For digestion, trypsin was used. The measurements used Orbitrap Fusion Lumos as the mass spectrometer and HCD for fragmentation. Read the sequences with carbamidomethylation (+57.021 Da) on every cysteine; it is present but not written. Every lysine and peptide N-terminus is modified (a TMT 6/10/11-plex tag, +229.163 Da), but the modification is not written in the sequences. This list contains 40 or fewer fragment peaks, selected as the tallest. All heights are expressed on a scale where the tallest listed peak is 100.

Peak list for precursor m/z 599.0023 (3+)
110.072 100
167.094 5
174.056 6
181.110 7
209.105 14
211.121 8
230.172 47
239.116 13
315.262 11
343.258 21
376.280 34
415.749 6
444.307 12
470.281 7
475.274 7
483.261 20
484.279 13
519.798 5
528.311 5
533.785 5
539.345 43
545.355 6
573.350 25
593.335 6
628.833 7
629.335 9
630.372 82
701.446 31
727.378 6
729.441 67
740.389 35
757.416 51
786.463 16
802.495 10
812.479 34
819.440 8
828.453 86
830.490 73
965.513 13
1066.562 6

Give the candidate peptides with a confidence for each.
ITEGVTHAW[+31.9898]YK, probability 90%

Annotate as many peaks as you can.
376.28 (y1), 539.35 (y2), 757.42 (y3), 828.45 (y4), 965.51 (y5), 483.26 (y5++), 1066.56 (y6), 533.79 (y6++), 343.26 (b1), 444.31 (b2), 573.35 (b3), 630.37 (b4), 729.44 (b5), 830.49 (b6), 484.28 (b7++), 519.80 (b8++), 628.83 (b9++), 740.39 (y3-NH3), 812.48 (b6-H2O), 475.27 (b7-H2O++), 315.26 (a1), 545.36 (a3), 701.45 (a5), 802.50 (a6), 181.11 (internal-HA-CO), 209.11 (internal-HA), 211.12 (internal-TH-CO), 239.12 (internal-TH), 110.07 (H immonium), 230.17 (cleaved tag), 629.34 (b9++ 13C)

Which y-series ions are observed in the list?
y1, y2, y3, y4, y5 and y6.

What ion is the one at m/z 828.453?
The ion y4 gives the peak at m/z 828.453; it corresponds to the last 4 residues (AWYK), charge 1+.

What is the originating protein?
Hydrogen:quinone oxidoreductase (Dhaf_2742, B8FWF6), residues 298 to 308.